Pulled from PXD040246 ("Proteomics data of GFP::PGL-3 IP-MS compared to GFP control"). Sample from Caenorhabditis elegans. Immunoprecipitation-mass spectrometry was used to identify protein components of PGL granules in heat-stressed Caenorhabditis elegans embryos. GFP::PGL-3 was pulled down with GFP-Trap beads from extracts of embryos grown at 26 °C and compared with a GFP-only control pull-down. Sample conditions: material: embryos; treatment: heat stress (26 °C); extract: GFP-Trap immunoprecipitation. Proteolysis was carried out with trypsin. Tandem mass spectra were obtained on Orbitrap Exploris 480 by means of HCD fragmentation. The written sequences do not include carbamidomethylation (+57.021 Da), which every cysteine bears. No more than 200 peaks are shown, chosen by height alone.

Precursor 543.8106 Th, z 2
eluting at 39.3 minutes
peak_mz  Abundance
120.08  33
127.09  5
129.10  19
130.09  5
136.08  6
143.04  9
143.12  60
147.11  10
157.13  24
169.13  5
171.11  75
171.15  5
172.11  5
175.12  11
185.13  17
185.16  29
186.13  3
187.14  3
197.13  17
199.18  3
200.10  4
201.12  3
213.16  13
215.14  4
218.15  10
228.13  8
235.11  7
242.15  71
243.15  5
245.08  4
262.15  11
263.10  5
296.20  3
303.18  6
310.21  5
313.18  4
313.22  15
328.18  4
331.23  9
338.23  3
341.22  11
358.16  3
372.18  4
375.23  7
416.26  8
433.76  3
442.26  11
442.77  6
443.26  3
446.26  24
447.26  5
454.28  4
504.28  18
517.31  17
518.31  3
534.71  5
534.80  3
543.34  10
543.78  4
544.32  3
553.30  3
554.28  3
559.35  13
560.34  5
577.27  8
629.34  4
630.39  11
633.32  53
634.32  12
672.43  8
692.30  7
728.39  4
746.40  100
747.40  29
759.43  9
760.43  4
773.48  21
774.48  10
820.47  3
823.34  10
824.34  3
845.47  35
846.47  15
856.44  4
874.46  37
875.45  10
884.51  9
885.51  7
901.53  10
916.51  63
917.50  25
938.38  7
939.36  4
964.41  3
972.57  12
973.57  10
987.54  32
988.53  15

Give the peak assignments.
746.40 is y6+; 171.11 is b2+; 242.15 is b3+; 916.51 is y8+; 143.12 is a2+; 633.32 is y5+; 845.47 is y7+; 987.54 is y9+; 185.16 is int VI-CO; 747.40 is y6+ M+1; 917.50 is y8+ M+1; 504.28 is y4+; 846.47 is y7+ M+1; 313.22 is a4+; 988.53 is y9+ M+1; 213.16 is int VI; 634.32 is y5+ M+1; 262.15 is y2+; 175.12 is y1+; 341.22 is b4+; 375.23 is y3+; 172.11 is b2+ M+1; 243.15 is b3+ M+1; 728.39 is y6-H2O+; 372.18 is int IEE; 534.80 is precursor-H2O++; 201.12 is int LS

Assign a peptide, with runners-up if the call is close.
VAAVIEELSR
Estimated probability: 0.99
Alternatives: nothing close

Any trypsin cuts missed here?
Missed cleavages: none.

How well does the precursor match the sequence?
The error is -1.3 ppm, given a calculated m/z of 543.8113.

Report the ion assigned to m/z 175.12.
m/z 175.12 is y1+: the last residue (R), charge 1+.

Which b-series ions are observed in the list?
b2, b3 and b4.